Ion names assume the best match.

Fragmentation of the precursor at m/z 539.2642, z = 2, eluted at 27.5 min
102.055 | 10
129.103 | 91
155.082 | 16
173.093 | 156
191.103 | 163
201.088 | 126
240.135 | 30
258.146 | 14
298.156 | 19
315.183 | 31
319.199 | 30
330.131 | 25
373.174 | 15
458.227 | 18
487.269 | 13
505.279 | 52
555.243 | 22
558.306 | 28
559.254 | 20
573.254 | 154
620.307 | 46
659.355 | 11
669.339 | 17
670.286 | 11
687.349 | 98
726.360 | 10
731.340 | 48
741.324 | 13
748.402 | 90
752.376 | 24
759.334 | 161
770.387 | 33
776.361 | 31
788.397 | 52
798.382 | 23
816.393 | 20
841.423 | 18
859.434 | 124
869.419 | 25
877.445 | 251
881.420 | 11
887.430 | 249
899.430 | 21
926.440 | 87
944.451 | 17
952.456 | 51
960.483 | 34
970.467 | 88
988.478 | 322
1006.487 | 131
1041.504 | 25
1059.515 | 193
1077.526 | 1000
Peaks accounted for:
parent	1077.526
b8	988.478
y7	877.445
b7	887.430
y2	191.103
b6	759.334
a2	173.093
b5	573.254
y8	1006.487
b2	201.088
y7-H2O	859.434
y6	748.402
b8-H2O	970.467
y4	505.279
a6	731.340
y5	620.307
a8	960.483
internal WK	315.183
internal EK-H2O	240.135
y3	319.199
internal KDWK	558.306
b7-H2O	869.419
b3	330.131
b5-H2O	555.243
internal EKDW	559.254
b4	458.227
internal EKD	373.174
internal EK	258.146
b6-H2O	741.324
y4-H2O	487.269
immonium E	102.055
Leading candidate: AEEKDWKTA 99%
Elemental formula: C47H72N12O17
Calculated monoisotopic mass: 1076.5138 Da
Mass error: +0.0 ppm
Source protein: 26S proteasome non-ATPase regulatory subunit 11 (PSMD11, O00231)
Position in protein: 220-228

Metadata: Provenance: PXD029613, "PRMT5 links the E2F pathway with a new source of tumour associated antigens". The material is from Homo sapiens. Conditions of this sample: strain: HCT116; material: colon cancer cells. The peptides under study were measured in the absence of a protease digestion step. Instrument for these spectra: Orbitrap Fusion Lumos.